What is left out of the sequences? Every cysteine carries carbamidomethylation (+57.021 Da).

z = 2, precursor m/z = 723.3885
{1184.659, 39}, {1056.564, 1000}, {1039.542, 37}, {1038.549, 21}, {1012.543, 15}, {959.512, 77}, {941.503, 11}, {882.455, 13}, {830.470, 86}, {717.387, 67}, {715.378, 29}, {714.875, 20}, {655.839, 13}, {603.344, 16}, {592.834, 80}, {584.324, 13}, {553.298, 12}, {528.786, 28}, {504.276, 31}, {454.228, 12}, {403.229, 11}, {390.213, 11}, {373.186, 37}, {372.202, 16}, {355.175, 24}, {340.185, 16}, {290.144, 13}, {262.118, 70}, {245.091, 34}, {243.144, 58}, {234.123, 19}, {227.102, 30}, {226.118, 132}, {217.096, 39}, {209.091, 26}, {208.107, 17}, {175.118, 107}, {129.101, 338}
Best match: FNKPEINVTIDR
Conf.: 99%
Formula: C64H104N18O20 | Precursor error: -3.4 ppm | Intensity explained: 77% | Backbone bonds with an ion: 10 of 11 | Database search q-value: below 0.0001 | Source protein: Acriflavin resistance protein (Fjoh_2940, A5FFQ9) | Position in protein: 703-714 | Protein's organism: Flavobacterium johnsoniae | Observed mass: 1444.762 Da | Order taken from the database: F1-N2
Peak annotations: y1 175.118, y2 290.144, y3 403.229, y4 504.276, y5 603.344, y6 717.387, y7 830.470, y8 959.512, y9 1056.564, y9 2+ 528.786, y10 1184.659, y10 2+ 592.834, b2 262.118, b3 390.213, y8-H2O 941.503, y9-H2O 1038.549, y9-NH3 1039.542, y10-NH3 2+ 584.324, b2-NH3 245.091, b3-H2O 372.202, b3-NH3 373.186, a2 234.123, precursor-NH3 2+ 714.875, int PE-H2O 209.091, int PE 227.102, int NK 243.144, int PEI 340.185, int PEIN 454.228, int PEINV 553.298, precursor-NH3 2+ isotope 715.378

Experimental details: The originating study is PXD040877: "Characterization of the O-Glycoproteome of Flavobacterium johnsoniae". Organism(s): Flavobacterium johnsoniae UW101. Recorded for this sample: strain: UW101; extract: SDS-PAGE gel bands, trypsin digest. Protein cleavage by trypsin. The mass spectrometer was Orbitrap Fusion Lumos.